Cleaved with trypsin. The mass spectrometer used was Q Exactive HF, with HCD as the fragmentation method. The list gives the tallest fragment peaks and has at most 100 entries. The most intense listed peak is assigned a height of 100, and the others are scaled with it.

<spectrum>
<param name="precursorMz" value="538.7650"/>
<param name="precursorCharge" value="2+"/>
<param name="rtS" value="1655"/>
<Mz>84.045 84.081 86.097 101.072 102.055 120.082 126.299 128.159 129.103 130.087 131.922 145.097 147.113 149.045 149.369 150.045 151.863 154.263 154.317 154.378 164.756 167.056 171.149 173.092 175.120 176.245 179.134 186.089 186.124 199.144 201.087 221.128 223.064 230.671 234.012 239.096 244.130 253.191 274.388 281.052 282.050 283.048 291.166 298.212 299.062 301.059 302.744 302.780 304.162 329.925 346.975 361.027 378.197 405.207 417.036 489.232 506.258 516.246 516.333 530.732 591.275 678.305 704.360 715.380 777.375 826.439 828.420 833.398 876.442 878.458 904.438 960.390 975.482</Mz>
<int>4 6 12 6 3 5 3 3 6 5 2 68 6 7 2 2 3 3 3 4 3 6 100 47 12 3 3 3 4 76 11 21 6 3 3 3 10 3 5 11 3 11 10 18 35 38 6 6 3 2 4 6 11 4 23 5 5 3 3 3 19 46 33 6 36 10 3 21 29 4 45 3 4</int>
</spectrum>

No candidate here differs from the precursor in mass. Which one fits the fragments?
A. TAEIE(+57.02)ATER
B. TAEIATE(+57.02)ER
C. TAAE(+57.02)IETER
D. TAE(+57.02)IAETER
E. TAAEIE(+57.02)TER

TAAEIE(+57.02)TER, choice E. Matched b and y ions stand at 6 for A, 6 for B, 8 for C, 6 for D and 10 for E.

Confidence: 90%
Interpreted peaks: 84.045 = Imm-E-H2O, 86.097 = Imm-L/I, 102.055 = Imm-E, 145.097 = a(2), 173.092 = b(2), 175.120 = y(1), 244.130 = b(3), 304.162 = y(2), 405.207 = y(3), 591.275 = y(4), 704.360 = y(5), 833.398 = y(6), 904.438 = y(7), 975.482 = y(8)